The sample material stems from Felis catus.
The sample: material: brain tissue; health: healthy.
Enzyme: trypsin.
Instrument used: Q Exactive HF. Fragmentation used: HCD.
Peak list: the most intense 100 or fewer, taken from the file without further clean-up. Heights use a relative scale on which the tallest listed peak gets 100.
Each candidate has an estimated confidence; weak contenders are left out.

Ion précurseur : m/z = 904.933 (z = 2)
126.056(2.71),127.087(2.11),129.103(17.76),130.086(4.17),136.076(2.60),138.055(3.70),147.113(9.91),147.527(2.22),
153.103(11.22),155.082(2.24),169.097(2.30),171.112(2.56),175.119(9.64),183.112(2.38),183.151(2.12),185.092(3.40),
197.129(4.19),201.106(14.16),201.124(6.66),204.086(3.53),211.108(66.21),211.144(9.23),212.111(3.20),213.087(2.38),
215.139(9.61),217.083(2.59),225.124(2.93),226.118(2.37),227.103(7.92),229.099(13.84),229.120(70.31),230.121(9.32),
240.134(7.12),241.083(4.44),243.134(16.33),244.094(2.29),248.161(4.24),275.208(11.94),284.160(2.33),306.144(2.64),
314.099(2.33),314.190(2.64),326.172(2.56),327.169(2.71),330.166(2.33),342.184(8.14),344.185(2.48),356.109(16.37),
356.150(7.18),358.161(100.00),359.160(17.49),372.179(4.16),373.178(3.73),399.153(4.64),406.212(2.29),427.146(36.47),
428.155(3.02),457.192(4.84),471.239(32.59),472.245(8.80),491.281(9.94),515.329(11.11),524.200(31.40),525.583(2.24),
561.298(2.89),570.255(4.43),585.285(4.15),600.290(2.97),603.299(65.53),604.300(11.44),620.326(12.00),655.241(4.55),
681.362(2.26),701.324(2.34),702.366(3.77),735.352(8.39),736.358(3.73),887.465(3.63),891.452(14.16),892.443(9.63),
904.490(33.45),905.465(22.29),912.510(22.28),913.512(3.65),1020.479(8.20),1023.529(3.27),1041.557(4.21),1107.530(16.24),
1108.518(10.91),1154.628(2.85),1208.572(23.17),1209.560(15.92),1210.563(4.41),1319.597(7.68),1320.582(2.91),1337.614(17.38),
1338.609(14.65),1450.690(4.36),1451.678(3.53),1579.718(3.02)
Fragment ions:
mz,ion
147.113,y1 +K
248.161,y2 +T
603.299,y5 +PEE
702.366,y6 +V
912.510,y8 +PL
1041.557,y9 +E
1154.628,y10 +I
241.083,b2 +(-17.03)-QE
356.109,b3 +D
427.146,b4 +A
524.200,b5 +P
655.241,b6 +M
129.103,y1-H2O
130.086,y1-NH3
585.285,y5-H2O
1023.529,y9-H2O
213.087,a2
399.153,a4
326.172,internal-VPE
342.184,internal-PMI
457.192,internal-PEET
681.362,internal-PMIEPL
604.300,y5 iso1
913.512,y8 iso1
Potential peptides:
* (-17.03)-QEDAPMIEPLVPEETK (99%)
Intensity explained: 26% | Organism: Felis catus | Precursor neutral mass: 1807.851 Da